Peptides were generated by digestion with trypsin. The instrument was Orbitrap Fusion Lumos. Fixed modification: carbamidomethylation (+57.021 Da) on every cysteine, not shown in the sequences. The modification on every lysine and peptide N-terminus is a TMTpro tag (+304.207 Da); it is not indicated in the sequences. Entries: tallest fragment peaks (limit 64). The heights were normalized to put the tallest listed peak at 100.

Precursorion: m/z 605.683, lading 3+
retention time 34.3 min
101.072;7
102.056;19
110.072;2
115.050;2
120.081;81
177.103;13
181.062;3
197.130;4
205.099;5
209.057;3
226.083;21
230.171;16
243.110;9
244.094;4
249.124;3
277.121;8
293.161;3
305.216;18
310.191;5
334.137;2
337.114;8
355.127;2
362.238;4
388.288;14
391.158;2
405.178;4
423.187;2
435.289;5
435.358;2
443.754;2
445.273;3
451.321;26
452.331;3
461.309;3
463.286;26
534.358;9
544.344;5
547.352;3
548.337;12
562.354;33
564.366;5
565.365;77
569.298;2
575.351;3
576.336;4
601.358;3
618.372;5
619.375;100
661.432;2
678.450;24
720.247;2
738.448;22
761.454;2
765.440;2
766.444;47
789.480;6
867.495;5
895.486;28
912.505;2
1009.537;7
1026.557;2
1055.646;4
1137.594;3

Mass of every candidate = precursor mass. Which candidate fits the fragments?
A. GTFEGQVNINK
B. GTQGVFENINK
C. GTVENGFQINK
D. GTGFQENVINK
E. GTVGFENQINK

The answer is GTVGFENQINK, option E. Matched b and y ions by option: 6 for A, 6 for B, 8 for C, 6 for D and 11 for E.

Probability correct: 99%
Peaks accounted for: b4 619.375 | imm. F 120.081 | y2 565.365 | b5 766.444 | b3 562.354 | b6 895.486 | b2 463.286 | y1 451.321 | y3 678.450 | a5 738.448 | internal EN-H2O 226.083 | imm. E 102.056 | tag ion 305.216 | internal GF-CO 177.103 | y2-NH3 548.337 | internal NQ 243.110 | a3 534.358 | internal FE 277.121 | imm. Q 101.072 | b7 1009.537 | y4-NH3 789.480 | internal GF 205.099 | a6 867.495 | a2 435.289 | b3-H2O 544.344 | internal EN 244.094 | b1 362.238 | internal FE-CO 249.124 | b8 1137.594 | y2-H2O 547.352 | b2-H2O 445.273